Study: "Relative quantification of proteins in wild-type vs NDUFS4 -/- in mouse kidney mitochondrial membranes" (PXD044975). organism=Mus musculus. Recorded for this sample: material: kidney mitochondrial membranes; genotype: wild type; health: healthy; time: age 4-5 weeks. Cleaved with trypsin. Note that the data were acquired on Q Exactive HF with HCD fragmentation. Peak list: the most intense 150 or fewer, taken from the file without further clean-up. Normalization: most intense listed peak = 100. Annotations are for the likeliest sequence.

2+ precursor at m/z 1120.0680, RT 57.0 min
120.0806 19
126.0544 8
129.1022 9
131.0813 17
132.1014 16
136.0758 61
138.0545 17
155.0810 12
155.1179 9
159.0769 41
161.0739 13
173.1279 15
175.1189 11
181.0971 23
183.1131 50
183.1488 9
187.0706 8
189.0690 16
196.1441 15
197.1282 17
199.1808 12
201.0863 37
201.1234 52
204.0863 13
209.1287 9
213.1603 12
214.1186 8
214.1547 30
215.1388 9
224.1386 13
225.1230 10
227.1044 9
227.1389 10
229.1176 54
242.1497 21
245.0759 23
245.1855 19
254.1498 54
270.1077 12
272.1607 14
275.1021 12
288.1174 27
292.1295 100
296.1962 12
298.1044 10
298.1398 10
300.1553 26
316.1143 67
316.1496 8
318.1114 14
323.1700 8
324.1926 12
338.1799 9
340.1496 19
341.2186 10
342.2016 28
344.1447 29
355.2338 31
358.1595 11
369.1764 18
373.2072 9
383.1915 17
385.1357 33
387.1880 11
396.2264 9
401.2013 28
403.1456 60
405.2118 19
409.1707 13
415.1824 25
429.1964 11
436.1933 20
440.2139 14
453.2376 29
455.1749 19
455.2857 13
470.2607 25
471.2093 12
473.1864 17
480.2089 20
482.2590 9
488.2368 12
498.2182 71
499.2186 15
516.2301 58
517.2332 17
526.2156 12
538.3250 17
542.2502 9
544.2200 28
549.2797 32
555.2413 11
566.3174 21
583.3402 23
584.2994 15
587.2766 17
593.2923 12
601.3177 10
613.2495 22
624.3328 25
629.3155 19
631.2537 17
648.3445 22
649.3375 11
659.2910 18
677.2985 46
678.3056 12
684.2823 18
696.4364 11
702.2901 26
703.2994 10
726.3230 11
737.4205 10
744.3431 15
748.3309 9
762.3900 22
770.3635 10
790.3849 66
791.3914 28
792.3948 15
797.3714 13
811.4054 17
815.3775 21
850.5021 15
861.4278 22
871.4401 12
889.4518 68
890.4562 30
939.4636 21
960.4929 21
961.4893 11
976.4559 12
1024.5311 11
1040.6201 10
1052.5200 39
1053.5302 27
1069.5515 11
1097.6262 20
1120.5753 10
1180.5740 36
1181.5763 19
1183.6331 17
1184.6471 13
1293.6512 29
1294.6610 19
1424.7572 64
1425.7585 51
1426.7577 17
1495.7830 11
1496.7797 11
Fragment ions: 498.2182: b5-H2O | 316.1143: int AED | 1424.7572: y13 | 136.0758: Y immonium | 403.1456: int SAED | 516.2301: b5 | 254.1498: b3-H2O | 201.1234: b2 | 1425.7585: y13 isotope | 183.1131: b2-H2O | 549.2797: int PNSHI | 355.2338: y3-H2O | 344.1447: int DLD | 401.2013: b4 | 288.1174: int SAE | 300.1553: int LDA | 415.1824: int DLDA | 648.3445: int PNSHIV | 815.3775: b8 | 436.1933: int PNSH | 245.1855: y2 | 629.3155: b6 | 340.1496: int EDL-H2O | 405.2118: int YQL | 1426.7577: y13 2nd isotope | 1183.6331: y10 | 383.1915: b4-H2O | 517.2332: b5 isotope | 473.1864: int EDLD | 132.1014: y1 | 499.2186: b5-H2O isotope | 173.1279: a2 | 744.3431: b7 | 272.1607: b3 | 797.3714: b8-H2O | 270.1077: int SAE-H2O | 488.2368: a5 | 429.1964: int AEDL | 726.3230: b7-H2O | 1495.7830: y14 | 1496.7797: y14 isotope | 358.1595: int EDL | 298.1044: int AED-H2O | 601.3177: a6 | 338.1799: int SHI | 373.2072: a4
Peptide: LSAEDLDAPGSPNSHIVYQLL (confidence 99%)
Chemical formula: C99H155N25O34
Monoisotopic mass: 2238.1168 Da
Mass error: +2.1 ppm
Matched intensity: 38%
Precursor neutral mass: 2238.121 Da
Termini: one end was not made by the enzyme